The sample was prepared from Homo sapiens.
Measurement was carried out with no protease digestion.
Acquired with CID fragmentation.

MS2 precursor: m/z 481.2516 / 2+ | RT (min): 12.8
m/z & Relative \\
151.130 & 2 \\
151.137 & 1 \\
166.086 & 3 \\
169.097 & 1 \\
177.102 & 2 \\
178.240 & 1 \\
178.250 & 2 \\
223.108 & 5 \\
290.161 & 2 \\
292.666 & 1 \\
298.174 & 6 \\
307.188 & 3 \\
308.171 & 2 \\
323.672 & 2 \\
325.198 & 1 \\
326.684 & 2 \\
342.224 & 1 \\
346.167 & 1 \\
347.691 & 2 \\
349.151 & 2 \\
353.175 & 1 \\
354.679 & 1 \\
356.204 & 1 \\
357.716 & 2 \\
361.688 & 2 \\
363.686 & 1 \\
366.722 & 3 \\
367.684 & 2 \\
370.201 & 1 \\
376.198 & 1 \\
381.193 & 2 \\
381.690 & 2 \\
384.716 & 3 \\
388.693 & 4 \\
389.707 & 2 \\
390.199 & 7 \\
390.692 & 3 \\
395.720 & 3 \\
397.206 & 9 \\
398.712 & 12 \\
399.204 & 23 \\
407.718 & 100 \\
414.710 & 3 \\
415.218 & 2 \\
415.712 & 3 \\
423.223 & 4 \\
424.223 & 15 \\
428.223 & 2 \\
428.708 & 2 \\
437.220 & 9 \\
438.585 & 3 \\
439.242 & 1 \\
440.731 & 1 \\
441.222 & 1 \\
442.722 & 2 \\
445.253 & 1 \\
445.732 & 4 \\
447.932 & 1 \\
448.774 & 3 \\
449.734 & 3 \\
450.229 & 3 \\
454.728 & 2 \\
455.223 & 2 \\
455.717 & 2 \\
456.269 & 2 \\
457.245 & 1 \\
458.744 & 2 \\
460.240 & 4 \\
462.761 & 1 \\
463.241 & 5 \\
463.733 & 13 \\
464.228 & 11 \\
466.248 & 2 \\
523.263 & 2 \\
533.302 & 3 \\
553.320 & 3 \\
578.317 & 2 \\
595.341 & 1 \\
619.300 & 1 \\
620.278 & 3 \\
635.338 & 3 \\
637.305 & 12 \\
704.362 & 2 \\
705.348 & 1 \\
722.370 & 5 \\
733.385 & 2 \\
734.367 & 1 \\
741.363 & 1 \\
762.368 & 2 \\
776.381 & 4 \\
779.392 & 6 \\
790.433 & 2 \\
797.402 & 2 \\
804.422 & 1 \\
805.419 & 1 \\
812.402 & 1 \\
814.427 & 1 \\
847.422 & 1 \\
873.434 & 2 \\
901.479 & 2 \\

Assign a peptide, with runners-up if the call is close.
APRNRGSGF (99%)

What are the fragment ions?
166.086: y1+ | 169.097: b2+ | 223.108: y2+ | 298.174: b5++ | 307.188: b3-H2O+ | 308.171: b3-NH3+ | 325.198: b3+ | 326.684: b6++ | 349.151: y4-H2O+ | 361.688: b7-NH3++ | 370.201: b7++ | 388.693: y7-NH3++ | 389.707: b8-H2O++ | 390.199: b8-NH3++ | 397.206: y7++ | 398.712: b8++ | 437.220: y8-NH3++ | 439.242: b4+ | 445.732: y8++ | 523.263: y5+ | 578.317: b5-NH3+ | 595.341: b5+ | 619.300: y6-H2O+ | 620.278: y6-NH3+ | 635.338: b6-NH3+ | 637.305: y6+ | 722.370: b7-NH3+ | 776.381: y7-NH3+ | 779.392: b8-NH3+ | 873.434: y8-NH3+